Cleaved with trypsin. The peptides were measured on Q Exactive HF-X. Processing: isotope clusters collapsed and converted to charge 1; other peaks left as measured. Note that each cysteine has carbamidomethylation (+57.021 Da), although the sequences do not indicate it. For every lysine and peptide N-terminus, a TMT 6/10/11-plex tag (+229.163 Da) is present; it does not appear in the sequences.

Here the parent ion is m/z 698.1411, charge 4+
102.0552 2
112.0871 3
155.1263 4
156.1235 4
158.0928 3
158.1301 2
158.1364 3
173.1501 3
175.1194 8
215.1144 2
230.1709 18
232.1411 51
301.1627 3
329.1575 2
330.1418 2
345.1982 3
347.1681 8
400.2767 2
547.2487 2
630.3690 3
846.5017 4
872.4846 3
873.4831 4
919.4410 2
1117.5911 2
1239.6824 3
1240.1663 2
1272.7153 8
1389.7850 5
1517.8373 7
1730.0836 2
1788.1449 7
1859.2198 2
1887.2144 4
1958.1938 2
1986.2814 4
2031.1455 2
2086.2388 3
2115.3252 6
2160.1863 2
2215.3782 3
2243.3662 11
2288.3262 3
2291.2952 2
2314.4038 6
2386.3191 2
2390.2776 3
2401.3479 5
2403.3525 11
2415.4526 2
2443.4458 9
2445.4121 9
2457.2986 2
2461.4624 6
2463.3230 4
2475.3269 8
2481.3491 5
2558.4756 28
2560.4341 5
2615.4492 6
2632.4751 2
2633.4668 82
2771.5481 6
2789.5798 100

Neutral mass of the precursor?
Applying (m/z − 1.00728) × 4 yields 2788.535 Da.

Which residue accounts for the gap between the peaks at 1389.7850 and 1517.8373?
Taking the difference yields 128.0523, in agreement with glutamine (Q), residue mass 128.0586.

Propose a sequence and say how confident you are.
* GITEECLKQPSLEQKEGR (confidence 99%)

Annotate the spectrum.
[(175.1194, "y_1"), (232.1411, "y_2"), (846.5017, "y_5"), (1272.7153, "y_9"), (2031.1455, "y_13"), (2160.1863, "y_14"), (2390.2776, "y_16"), (400.2767, "b_2"), (630.3690, "b_4"), (919.4410, "b_6"), (1389.7850, "b_8"), (1517.8373, "b_9"), (2615.4492, "b_17"), (872.4846, "b_17(3+)"), (158.0928, "y_1-NH3"), (215.1144, "y_2-NH3"), (102.0552, "immonium E"), (112.0871, "immonium R-NH3"), (230.1709, "tag ion")]